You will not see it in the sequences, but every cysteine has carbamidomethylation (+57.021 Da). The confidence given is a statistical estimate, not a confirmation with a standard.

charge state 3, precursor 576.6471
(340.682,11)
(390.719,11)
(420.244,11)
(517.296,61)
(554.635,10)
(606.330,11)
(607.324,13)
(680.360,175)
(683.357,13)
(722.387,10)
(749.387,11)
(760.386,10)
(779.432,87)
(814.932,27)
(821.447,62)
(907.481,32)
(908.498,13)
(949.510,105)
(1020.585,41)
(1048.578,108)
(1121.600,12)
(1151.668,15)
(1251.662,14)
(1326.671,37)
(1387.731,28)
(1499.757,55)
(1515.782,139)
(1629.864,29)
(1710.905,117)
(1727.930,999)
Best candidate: VLQHEK(+86.04)QVYDIAAK
Certainty: probable
Alternatives: nothing close
Formula: C78H126N20O24 | Monoisotopic mass: 1726.9254 Da | Precursor error: -3.4 ppm | Bond coverage: 9 of 13 | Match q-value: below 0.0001 | Protein match: Alkyldihydroxyacetonephosphate synthase, peroxisomal (Agps, Q8C0I1) | Position in protein: 464-477 | Species: Mus musculus | Residues the ladder does not order: H4-E5, I11-K14
Peak labels: p at 1727.93, y6 at 680.36, y12 at 1515.78, b8 at 1048.58, b7 at 949.51, y7 at 779.43, b6 at 821.45, y5 at 517.30, a8 at 1020.59, b10 at 1326.67, y8 at 907.48, y11 at 1387.73, y13++ at 814.93, b5 at 607.32, y9 at 1121.60, y6++ at 340.68, y12-H2O++ at 749.39, b9++ at 606.33

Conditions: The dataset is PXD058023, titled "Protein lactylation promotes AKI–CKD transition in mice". Species of origin: Mus musculus. Proteins were cut into peptides with trypsin. Spectrometer: timsTOF Pro. Processing: isotope clusters collapsed and converted to charge 1; other peaks left as measured.